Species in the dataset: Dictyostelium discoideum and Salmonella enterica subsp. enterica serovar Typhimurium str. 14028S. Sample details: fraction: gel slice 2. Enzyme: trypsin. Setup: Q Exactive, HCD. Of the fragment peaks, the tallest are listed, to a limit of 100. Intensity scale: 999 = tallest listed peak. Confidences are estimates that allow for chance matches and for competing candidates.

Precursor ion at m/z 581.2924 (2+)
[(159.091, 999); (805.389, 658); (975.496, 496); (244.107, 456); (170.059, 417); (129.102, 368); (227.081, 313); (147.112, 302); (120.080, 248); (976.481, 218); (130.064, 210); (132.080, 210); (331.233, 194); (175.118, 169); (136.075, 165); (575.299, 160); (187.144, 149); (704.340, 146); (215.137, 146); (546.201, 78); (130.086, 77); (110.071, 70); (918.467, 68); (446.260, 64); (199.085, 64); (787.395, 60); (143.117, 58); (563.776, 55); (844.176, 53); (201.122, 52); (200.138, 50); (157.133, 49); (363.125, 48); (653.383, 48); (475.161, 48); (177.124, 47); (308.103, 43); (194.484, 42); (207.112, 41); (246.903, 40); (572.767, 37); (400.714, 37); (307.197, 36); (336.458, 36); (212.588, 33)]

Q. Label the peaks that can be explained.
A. 147.11 is y1; 331.23 is y3; 446.26 is y4; 575.30 is y5; 704.34 is y6; 805.39 is y7; 918.47 is y8; 975.50 is y9; 244.11 is b2; 129.10 is y1-18; 130.09 is y1-17; 572.77 is precursor-17(2+); 187.14 is IT-28 internal; 215.14 is IT internal; 475.16 is TEED internal; 159.09 is imm W

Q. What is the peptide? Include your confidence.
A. WGITEEDALK (confidence 99%)

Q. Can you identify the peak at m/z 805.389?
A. The peak at m/z 805.389 belongs to y7, i.e. the last 7 residues (TEEDALK), charge 1+.

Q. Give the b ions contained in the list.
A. b2.